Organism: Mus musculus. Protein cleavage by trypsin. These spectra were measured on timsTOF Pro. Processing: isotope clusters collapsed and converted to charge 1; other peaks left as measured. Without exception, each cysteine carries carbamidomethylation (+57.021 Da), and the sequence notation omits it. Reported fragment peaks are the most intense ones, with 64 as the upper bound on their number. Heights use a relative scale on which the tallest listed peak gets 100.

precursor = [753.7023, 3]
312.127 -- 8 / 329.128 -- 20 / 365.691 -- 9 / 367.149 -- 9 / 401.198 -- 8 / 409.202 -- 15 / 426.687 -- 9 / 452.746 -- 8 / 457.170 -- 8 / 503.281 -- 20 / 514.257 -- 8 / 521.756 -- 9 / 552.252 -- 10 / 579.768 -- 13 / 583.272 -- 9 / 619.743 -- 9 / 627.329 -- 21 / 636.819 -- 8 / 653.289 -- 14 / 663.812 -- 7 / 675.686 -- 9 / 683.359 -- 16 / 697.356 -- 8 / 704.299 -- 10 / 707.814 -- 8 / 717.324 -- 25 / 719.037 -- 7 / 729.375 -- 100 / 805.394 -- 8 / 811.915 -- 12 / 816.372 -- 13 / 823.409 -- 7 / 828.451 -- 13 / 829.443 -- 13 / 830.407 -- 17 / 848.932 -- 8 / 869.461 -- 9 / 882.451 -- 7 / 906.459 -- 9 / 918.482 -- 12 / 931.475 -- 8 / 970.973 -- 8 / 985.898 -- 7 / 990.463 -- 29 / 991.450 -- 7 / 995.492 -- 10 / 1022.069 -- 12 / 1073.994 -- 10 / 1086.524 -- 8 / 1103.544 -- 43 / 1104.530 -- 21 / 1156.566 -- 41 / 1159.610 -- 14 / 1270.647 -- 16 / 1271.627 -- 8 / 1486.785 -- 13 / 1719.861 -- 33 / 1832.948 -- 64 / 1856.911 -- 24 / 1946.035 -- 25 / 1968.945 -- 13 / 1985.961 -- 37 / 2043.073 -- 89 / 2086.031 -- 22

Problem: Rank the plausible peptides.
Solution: SSVEYSSHILPACVPEENIK
Reliability: 99%

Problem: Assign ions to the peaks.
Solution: y_4 at 503.281 | y_6 at 729.375 | y_7 at 828.451 | y_10 at 1156.566 | y_16 at 1856.911 | y_17 at 1985.961 | y_19^2+ at 1086.524 | b_6 at 653.289 | b_9 at 990.463 | b_10 at 1103.544 | b_12 at 1271.627 | y_9-17^2+ at 521.756 | y_12-17^2+ at 683.359 | y_17-17 at 1968.945 | b_15-18^2+ at 805.394 | b_18-18^2+ at 991.450 | internal PAC at 329.128 | internal PEENI at 583.272

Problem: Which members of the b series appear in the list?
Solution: b6, b9, b10 and b12.